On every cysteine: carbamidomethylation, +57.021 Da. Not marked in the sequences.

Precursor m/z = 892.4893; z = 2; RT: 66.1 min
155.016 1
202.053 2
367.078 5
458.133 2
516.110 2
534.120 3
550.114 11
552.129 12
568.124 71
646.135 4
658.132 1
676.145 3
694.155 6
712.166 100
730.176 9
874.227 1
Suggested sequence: SWDTKPGLLVGVPGMVK (possible, 60%)
Observed mass: 1782.964 Da
Labelled peaks: nothing assigned

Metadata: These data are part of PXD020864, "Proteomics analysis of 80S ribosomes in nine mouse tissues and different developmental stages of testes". Origin (species): Mus musculus. Experimental condition: material: brain; time: adult; extract: 80S ribosome (monosome) proteins. Peptides were generated by digestion with trypsin. Acquisition details: instrument Orbitrap Fusion Lumos, fragmentation HCD.